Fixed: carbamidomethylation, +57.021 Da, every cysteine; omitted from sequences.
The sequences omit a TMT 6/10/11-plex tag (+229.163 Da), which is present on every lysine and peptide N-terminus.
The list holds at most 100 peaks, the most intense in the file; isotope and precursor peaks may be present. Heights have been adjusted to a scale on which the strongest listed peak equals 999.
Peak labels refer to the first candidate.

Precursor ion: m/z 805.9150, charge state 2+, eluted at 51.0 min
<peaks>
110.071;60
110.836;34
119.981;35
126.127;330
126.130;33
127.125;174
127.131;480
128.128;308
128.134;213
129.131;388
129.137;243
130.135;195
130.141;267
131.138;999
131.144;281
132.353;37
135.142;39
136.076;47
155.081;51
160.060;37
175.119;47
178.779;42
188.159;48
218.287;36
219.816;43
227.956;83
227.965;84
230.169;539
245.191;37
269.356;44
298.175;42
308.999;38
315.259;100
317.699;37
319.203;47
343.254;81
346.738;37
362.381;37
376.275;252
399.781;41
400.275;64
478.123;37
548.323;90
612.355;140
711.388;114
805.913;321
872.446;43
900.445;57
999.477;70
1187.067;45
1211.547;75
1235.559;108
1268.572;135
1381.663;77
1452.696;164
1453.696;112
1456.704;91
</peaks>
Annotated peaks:
- y1 +K, 376.28
- y3 +GD, 548.32
- y4 +Y, 711.39
- y6 +CQ, 999.48
- y8 +PD, 1211.55
- y9 +G, 1268.57
- b1 +L, 343.25
- b2 +G, 400.28
- b4 +PD, 612.36
- b6 +CQ, 900.45
- b9 +YGD, 1235.56
- a1, 315.26
- a6, 872.45
- p++, 805.91
- immonium Y, 136.08
- cleaved tag, 230.17
- tag reporter, 126.13
- tag reporter, 126.13
- tag reporter, 127.13
- tag reporter, 127.13
- tag reporter, 128.13
- tag reporter, 128.13
- tag reporter, 129.13
- tag reporter, 129.14
- tag reporter, 130.14
- tag reporter, 130.14
- tag reporter, 131.14
- tag reporter, 131.14
ID: LGPDCQYGDK (confidence 0.99)
Mods: only the fixed ones
Elemental formula: C64[13C]8H113N15[15N]2O22S
Calculated mass: 1609.8176 Da
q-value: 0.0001
Measured neutral mass: 1609.815 Da
Order not shown by the fragments: P3-D4, C5-Q6, G8-D9

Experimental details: Species: Drosophila melanogaster. The sample: material: embryos; time: 18-24 h after egg laying; extract: anti-HA immunoprecipitation; mixed conditions: BRWD3-HA IP and Oregon-R control IP, 3 replicates each. Proteolysis was carried out with trypsin. Instrument: Orbitrap Fusion, HCD.